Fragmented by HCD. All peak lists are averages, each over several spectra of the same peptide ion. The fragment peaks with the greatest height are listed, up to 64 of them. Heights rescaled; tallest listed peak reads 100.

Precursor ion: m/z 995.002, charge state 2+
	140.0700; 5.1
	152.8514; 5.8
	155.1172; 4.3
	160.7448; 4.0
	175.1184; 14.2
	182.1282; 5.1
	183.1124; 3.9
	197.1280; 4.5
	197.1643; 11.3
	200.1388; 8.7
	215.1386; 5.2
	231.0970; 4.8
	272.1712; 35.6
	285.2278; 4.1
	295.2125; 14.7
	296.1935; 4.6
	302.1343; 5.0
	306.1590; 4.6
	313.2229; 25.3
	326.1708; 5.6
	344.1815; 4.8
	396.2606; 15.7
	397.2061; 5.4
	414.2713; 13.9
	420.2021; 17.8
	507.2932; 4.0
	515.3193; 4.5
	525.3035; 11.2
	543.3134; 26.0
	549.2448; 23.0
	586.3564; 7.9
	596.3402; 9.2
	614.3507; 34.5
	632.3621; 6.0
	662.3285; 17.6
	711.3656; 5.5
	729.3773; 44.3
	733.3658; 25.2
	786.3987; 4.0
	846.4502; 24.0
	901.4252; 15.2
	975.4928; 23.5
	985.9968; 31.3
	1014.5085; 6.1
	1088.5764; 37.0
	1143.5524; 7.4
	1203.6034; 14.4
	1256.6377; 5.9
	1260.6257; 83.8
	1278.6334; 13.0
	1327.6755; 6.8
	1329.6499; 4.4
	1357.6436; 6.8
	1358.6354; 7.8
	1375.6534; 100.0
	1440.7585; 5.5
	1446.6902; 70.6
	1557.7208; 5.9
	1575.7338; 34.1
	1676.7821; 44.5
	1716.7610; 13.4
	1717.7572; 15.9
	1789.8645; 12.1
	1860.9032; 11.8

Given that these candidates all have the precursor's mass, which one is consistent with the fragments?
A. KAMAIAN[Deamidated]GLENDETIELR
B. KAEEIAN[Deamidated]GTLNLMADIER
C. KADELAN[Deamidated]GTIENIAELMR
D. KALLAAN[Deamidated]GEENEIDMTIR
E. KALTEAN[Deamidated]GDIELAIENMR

Chosen: E (KALTEAN[Deamidated]GDIELAIENMR). Ion matches (b and y): 7 for A, 5 for B, 11 for C, 6 for D and 30 for E.

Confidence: 99%
Fragment ions: 175.1184 (y1), 182.1282 (b2-H2O), 183.1124 (b2-NH3), 197.1280 (internal LT-H2O), 200.1388 (b2), 215.1386 (internal LT), 231.0970 (internal TE), 285.2278 (a3), 295.2125 (b3-H2O), 296.1935 (b3-NH3), 302.1343 (internal TEA), 306.1590 (y2), 313.2229 (b3), 326.1708 (internal LTE-H2O), 344.1815 (internal LTE), 396.2606 (b4-H2O), 414.2713 (b4), 420.2021 (y3), 515.3193 (a5), 525.3035 (b5-H2O), 543.3134 (b5), 549.2448 (y4), 586.3564 (a6), 596.3402 (b6-H2O), 614.3507 (b6), 662.3285 (y5), 711.3656 (b7-H2O), 729.3773 (b7), 733.3658 (y6), 786.3987 (b8), 846.4502 (y7), 901.4252 (b9), 975.4928 (y8), 985.9968 (prec-H2O++), 1014.5085 (b10), 1088.5764 (y9), 1143.5524 (b11), 1203.6034 (y10), 1256.6377 (b12), 1260.6257 (y11), 1327.6755 (b13), 1357.6436 (y12-H2O), 1358.6354 (y12-NH3), 1375.6534 (y12), 1440.7585 (b14), 1446.6902 (y13), 1557.7208 (y14-H2O), 1575.7338 (y14), 1676.7821 (y15), 1789.8645 (y16), 1860.9032 (y17)